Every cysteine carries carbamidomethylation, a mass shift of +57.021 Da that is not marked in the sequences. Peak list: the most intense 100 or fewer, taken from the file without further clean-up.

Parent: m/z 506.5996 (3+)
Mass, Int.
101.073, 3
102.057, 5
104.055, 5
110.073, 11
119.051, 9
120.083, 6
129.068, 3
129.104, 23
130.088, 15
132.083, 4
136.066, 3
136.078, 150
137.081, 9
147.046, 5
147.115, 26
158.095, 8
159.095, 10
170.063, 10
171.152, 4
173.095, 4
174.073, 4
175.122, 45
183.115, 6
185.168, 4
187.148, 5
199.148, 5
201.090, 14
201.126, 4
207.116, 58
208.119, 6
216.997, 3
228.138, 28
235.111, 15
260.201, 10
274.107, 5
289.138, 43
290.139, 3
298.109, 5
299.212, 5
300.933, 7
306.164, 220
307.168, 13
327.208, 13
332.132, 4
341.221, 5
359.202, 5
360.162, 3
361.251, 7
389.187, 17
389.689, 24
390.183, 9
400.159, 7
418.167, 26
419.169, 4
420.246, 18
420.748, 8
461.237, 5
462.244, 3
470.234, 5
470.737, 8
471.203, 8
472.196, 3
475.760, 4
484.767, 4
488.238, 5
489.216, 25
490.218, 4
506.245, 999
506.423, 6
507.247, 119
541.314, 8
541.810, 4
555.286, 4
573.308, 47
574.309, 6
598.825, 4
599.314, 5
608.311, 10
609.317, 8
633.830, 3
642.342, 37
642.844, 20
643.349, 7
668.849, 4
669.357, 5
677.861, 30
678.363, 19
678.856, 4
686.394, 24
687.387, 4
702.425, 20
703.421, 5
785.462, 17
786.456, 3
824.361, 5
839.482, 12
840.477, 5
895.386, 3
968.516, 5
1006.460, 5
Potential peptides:
1. YASDLEHGGQVTIK (firm, 99%)
Calculated monoisotopic mass: 1516.7522 Da
Explained intensity: 22%
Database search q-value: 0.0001
Neutral mass: 1516.777 Da
Order taken from the database: G8-V11
Interpreted peaks: 147.115 is y1 +K; 260.201 is y2 +I; 361.251 is y3 +T; 702.425 is y7; 839.482 is y8 +H; 420.246 is y8^2; 484.767 is y9^2 +E; 541.314 is y10^2 +L; 598.825 is y11^2 +D; 642.342 is y12^2 +S; 677.861 is y13^2 +A; 235.111 is b2 +YA; 129.104 is y1-H2O; 130.088 is y1-NH3; 475.760 is y9-H2O^2; 633.830 is y12-NH3^2; 668.849 is y13-H2O^2; 207.116 is a2; 274.107 is internal-ASD; 101.073 is immonium Q; 102.057 is immonium E; 110.073 is immonium H; 136.078 is immonium Y; 137.081 is immonium Y+i; 208.119 is a2+i; 420.748 is y8^2+i; 541.810 is y10^2+i; 642.844 is y12^2+i; 643.349 is y12^2+2i; 678.363 is y13^2+i
Looks chimeric with: GAVVLPNGTGK (2+), giving 129.068 is b2; 228.138 is b3; 327.208 is b4; 573.308 is y6; 686.394 is y7; 785.462 is y8

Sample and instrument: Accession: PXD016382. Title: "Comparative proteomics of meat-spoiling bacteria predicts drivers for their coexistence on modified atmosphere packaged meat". Sample conditions: material: bacterial cells; medium: meat simulation medium; time: exponential growth phase. Peptides were generated by digestion with trypsin. MS instrument: Q Exactive HF-X | fragmentation: HCD.